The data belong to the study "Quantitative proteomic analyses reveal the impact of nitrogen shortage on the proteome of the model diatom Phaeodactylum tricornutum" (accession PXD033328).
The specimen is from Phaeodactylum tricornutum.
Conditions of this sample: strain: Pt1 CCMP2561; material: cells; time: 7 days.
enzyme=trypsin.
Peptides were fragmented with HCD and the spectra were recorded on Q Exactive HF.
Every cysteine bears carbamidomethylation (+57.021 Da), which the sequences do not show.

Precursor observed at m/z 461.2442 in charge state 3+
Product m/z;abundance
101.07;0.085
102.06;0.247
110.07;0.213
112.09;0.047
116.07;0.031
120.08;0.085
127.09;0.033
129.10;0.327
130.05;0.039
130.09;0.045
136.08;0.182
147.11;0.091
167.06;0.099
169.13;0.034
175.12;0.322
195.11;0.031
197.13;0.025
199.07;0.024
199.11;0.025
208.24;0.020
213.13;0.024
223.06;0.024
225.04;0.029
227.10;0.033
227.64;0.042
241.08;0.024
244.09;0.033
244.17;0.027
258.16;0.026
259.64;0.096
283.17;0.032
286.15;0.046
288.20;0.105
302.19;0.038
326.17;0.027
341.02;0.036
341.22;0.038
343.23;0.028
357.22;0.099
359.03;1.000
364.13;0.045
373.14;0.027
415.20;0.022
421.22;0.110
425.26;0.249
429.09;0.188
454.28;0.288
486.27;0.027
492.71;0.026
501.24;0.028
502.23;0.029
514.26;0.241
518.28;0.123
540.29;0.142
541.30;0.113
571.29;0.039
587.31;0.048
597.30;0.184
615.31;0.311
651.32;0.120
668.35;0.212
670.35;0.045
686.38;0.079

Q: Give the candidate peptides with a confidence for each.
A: ERVETVQDHLR (0.99)

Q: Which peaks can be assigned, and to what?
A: 175.12 -> y1, 615.31 -> b5, 425.26 -> y3, 102.06 -> a1, 514.26 -> b4, 110.07 -> imm H, 668.35 -> y5, 597.30 -> b5-H2O, 540.29 -> y4, 651.32 -> y5-NH3, 288.20 -> y2, 357.22 -> a3, 101.07 -> imm Q, 587.31 -> a5, 112.09 -> imm R-NH3, 286.15 -> b2, 326.17 -> y5-NH3^2, 486.27 -> a4, 258.16 -> a2, 213.13 -> y3^2

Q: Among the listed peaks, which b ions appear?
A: b2, b4 and b5.

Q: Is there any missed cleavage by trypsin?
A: 1, namely after R2.